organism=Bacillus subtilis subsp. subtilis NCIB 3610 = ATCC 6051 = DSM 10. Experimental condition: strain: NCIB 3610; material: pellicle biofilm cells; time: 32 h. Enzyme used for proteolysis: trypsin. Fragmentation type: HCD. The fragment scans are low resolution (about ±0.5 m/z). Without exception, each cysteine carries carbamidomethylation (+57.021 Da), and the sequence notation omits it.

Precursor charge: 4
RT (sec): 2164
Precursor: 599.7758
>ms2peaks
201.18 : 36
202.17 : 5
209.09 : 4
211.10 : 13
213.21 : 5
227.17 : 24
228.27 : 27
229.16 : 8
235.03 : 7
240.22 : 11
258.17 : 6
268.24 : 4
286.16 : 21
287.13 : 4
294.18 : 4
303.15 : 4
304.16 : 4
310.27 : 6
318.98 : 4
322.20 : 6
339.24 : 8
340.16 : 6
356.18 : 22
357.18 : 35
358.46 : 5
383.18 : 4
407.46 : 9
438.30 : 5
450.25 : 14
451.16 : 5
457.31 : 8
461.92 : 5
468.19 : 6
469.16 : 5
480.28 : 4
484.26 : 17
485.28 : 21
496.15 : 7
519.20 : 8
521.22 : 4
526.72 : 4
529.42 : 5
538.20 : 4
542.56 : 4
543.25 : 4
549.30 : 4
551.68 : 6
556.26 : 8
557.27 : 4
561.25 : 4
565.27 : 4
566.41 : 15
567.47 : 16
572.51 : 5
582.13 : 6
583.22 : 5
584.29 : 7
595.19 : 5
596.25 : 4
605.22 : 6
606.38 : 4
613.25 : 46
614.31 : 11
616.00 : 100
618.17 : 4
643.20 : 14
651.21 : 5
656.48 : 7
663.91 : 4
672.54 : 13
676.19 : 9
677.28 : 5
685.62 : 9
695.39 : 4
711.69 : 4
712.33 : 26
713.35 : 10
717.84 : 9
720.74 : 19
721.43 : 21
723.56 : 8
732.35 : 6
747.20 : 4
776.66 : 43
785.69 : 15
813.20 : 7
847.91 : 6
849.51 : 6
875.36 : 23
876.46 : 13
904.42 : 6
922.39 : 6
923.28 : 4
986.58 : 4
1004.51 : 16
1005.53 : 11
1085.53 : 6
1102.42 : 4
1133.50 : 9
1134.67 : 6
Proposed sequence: DINSCIDDHGEVLDHASETLR
Confidence: 0.90
Alternatives: n/a
Modifications: only the fixed ones | Elemental formula: C97H154N30O39S | Monoisotopic mass: 2395.0710 Da | Matched intensity: 11% | Bond coverage: 6 of 20 | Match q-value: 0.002 | From protein: Putative endonuclease MutS2 (mutSB, P94545) | Taxon: Bacillus subtilis
Fragment annotation: 605.22 (y(5)+), 676.19 (y(6)+), 407.46 (y(7)++), 732.35 (y(13)++), 685.62 (y(18)+++), 1004.51 (b(18)++), 211.10 (b(2)-H2O+), 201.18 (a(2)+), 723.56 (y(19)+++ or y(13)-H2O++)